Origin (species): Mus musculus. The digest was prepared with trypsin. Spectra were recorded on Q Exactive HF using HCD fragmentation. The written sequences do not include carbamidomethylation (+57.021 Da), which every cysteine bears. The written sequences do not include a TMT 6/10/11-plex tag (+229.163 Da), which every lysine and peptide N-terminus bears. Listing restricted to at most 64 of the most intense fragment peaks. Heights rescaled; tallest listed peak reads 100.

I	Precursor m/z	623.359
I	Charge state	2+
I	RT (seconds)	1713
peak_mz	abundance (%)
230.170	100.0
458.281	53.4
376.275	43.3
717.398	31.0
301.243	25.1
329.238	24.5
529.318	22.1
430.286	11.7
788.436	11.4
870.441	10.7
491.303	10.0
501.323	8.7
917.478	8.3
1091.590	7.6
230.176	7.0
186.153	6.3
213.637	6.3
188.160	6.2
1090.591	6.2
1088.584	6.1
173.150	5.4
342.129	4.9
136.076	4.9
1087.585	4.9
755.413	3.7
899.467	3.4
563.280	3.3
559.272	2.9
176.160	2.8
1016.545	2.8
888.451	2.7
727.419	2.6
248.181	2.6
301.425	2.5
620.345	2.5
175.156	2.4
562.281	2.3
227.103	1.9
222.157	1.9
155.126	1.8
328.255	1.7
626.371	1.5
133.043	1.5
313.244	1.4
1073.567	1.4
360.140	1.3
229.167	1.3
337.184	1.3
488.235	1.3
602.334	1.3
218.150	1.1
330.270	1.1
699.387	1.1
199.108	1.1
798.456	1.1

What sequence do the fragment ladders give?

The 2+ precursor at m/z 623.359 corresponds to a neutral mass of 1244.703 Da.

Reading the y ions from the C-terminus, with water plus a proton (19.018) as the start:
y1 376.275: +357.257 = K(+229.16)
y2 491.303: +115.028 = D
y3 620.345: +129.042 = E
y4 717.398: +97.053 = P
y5 788.436: +71.038 = A
y6 917.478: +129.042 = E
Intact peptide (MH+) less the final y ion: 328.23 = V with the terminal +229.16

Starting from a proton (1.007), the b series reads from the N-terminus:
b1 329.238: +328.231 = V with the terminal +229.16
b2 458.281: +129.043 = E
b3 529.318: +71.037 = A
b4 626.371: +97.053 = P
b5 755.413: +129.042 = E
b6 870.441: +115.028 = D
(MH+ - H2O) less the final b ion: 357.26 = K(+229.16)

Record: peptide VEAPEDK, matched; mass 1244.702 Da, calculated.

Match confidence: 99%
Annotated peaks: y1 376.275, y2 491.303, y3 620.345, y4 717.398, y5 788.436, y6 917.478, b1 329.238, b2 458.281, b3 529.318, b4 626.371, b5 755.413, b6 870.441, y3-H2O 602.334, y4-H2O 699.387, y6-H2O 899.467, a1 301.243, a2 430.286, a3 501.323, a5 727.419, int. PE-CO 199.108, int. PE 227.103, int. PED 342.129, cleaved tag 230.170